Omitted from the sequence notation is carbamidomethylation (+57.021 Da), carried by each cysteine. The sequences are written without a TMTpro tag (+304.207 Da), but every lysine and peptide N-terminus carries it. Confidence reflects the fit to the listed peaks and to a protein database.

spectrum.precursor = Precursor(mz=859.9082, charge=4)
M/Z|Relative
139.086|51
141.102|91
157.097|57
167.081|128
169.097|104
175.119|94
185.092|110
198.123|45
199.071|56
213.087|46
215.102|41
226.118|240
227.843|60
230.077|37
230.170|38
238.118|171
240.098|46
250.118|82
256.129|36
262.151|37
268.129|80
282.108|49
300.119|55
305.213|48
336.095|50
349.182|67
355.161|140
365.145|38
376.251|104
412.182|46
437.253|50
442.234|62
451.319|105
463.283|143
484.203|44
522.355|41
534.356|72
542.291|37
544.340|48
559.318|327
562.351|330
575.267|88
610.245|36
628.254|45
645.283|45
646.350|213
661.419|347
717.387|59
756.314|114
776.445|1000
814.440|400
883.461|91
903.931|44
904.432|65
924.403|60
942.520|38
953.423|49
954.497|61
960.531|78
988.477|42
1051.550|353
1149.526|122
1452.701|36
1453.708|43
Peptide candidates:
1. ASVVDPSTESSPAPQEGSEQPAS(+79.97)PASPLSSR [99%]
Mass error: +1.0 ppm
Explained intensity: 85%
Cleavages seen: 14 of 30
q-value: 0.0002
Source protein: TBC1 domain family member 9B (TBC1D9B, Q66K14)
Location: 410-440
Species: Homo sapiens
Observed mass: 3435.604 Da
Residues the ladder does not order: P6-S7, T8-Q20, P21-S23, P27-L28
Fragment annotation:
175.119 y1
262.151 y2
349.182 y3
559.318 y5
646.350 y6
717.387 y7
814.440 y8
1149.526 y11
575.267 y11^2
376.251 b1
463.283 b2
562.351 b3
661.419 b4
776.445 b5
960.531 b7
542.291 y5-NH3
883.461 y9-H3PO4
442.234 y9-H3PO4^2
954.497 y10-H3PO4
1051.550 y11-H3PO4
1452.701 y15-H3PO4
903.931 y18-H3PO4^2
544.340 b3-H2O
942.520 b7-H2O
534.356 a3
141.102 int(PA-CO)
157.097 int(PS-CO)
167.081 int(PS-H2O)
169.097 int(PA)
185.092 int(PS)
198.123 int(PQ-CO)
213.087 int(DP)
215.102 int(VD)
226.118 int(PQ)
238.118 int(SPA-H2O)
256.129 int(SPA)
282.108 int(DPS-H2O)
300.119 int(DPS)
336.095 int(PAS(+79.97))
355.161 int(PQE)
412.182 int(PQEG)
628.254 int(PQEGSE)
305.213 tag ion
904.432 y18-H3PO4^2 13C
1453.708 y15-H3PO4 13C

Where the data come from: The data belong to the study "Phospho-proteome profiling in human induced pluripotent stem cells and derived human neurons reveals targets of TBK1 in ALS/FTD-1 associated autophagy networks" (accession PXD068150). Sample organism: Homo sapiens. Conditions of this sample: method: TMTpro 18-plex, Orbitrap HCD MS2. Proteolysis: trypsin. Fragmented using HCD.